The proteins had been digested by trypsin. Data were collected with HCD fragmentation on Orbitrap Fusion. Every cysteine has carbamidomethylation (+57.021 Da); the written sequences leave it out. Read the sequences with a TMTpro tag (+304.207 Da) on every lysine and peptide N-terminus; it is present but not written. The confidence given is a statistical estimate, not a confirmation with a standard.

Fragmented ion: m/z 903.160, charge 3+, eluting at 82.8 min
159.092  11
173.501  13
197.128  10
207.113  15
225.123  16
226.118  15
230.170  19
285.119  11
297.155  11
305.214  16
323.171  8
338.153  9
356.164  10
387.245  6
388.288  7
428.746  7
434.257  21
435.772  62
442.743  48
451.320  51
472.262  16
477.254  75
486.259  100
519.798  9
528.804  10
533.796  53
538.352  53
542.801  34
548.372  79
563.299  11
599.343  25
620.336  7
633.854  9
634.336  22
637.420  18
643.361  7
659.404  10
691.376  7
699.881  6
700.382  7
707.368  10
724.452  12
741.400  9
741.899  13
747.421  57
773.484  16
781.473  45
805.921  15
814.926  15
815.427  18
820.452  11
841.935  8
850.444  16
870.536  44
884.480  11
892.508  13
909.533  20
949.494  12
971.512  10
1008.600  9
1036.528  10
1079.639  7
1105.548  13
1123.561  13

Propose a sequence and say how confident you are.
EEALHSIISNTEAVQGSVSK
Reliability: almost certain

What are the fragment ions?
{"whole tag": 305.21, "b1+": 434.26, "b5++": 442.74, "y1+": 451.32, "b6-H2O++": 477.25, "b6++": 486.26, "b7-H2O++": 533.80, "y2+": 538.35, "b7++": 542.80, "b2+": 563.30, "b8++": 599.34, "b9-H2O++": 633.85, "b3+": 634.34, "y3+": 637.42, "b10++": 699.88, "b10++ isotope": 700.38, "y4+": 724.45, "b11-H2O++": 741.40, "b11-H2O++ isotope": 741.90, "b4+": 747.42, "y5+": 781.47, "b12-H2O++": 805.92, "b12++": 814.93, "b12++ isotope": 815.43, "b13-NH3++": 841.94, "b13++": 850.44, "b5+": 884.48, "y6-NH3+": 892.51, "y6+": 909.53, "b6+": 971.51, "y7+": 1008.60, "y8+": 1079.64}